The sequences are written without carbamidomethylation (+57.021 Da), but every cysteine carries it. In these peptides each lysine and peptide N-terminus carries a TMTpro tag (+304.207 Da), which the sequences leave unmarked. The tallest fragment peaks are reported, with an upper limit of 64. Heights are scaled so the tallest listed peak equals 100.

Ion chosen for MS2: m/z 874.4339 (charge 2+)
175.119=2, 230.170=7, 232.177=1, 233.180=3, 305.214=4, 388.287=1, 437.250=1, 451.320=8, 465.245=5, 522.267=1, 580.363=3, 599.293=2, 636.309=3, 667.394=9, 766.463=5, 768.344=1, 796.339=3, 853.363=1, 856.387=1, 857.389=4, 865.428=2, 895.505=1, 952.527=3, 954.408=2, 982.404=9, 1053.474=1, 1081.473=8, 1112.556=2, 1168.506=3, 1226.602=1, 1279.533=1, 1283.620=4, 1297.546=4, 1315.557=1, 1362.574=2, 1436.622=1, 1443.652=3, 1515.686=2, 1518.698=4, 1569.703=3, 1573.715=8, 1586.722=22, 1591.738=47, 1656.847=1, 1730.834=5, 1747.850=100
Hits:
  CGNCGEVSEK | 99%
PTMs: only the fixed ones
Chemical formula: C58[13C]14H120N16[15N]4O25S2
Theoretical neutral mass: 1746.8526 Da
Mass error: +0.4 ppm
Matched intensity: 61%
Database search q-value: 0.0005
Source protein: CXXC motif containing zinc binding protein (CUNH1orf123, A0A9F2N2L0)
Observed mass: 1746.853 Da
Order not fixed by the main ion series: none
Fragment assignments: 1747.85 precursor; 982.40 b6; 667.39 y3; 1081.47 b7; 451.32 y1; 465.25 b1; 766.46 y4; 1297.55 b9; 1283.62 y9; 305.21 tag ion; 636.31 b3; 952.53 y6; 580.36 y2; 796.34 b4; 1168.51 b8; 1112.56 y7; 865.43 precursor-H2O^2; 954.41 a6; 437.25 a1; 1053.47 a7; 768.34 a4; 853.36 b5; 522.27 b2; 895.51 y5; 1279.53 b9-H2O; 1226.60 y8

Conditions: Biological source: Python bivittatus. Sample details: material: heart ventricle tissue; mixed: pooled feeding timepoints (TMT multiplex). Protease used: trypsin. Which instrument? Q Exactive HF-X. Fragment peaks have been charge-reduced to 1+ wherever their charge could be determined.